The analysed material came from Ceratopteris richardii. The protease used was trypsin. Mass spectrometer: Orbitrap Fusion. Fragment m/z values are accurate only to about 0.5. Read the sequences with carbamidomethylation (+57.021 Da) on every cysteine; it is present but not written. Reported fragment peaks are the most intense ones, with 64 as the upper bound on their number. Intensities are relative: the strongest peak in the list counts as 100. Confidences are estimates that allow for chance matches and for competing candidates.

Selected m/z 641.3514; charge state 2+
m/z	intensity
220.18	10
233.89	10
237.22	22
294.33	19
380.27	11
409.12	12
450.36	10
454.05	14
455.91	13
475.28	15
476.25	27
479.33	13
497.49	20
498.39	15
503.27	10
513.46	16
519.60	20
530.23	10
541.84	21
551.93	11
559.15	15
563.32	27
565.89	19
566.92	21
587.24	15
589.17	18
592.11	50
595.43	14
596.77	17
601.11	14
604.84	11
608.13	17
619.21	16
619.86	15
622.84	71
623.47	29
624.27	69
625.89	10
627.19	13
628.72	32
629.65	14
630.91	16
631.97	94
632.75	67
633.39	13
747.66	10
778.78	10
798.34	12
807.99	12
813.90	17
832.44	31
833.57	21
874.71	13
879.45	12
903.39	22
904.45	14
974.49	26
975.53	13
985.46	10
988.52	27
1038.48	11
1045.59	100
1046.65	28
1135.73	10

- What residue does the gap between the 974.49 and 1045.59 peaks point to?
  The gap amounts to 71.10; the matching residue is alanine (A) at residue mass 71.04.

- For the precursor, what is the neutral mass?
  Result 1280.688 Da; calc: (m/z − 1.00728) × 2.

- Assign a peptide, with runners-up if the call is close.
  VHAAALNPVDFK
Probability: 99%

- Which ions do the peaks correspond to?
  * 409.12 = y3
* 832.44 = y7
* 903.39 = y8
* 974.49 = y9
* 1045.59 = y10
* 592.11 = y11++
* 237.22 = b2
* 450.36 = b5
* 563.32 = b6
* 988.52 = b10
* 631.97 = prec-H2O++
* 833.57 = y7 13C
* 904.45 = y8 13C
* 975.53 = y9 13C
* 1046.65 = y10 13C

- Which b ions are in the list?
  b2, b5, b6 and b10.

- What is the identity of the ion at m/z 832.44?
  m/z 832.44 is assigned as y7, that is, the last 7 residues (LNPVDFK), charge 1+.

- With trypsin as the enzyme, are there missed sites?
  None were missed.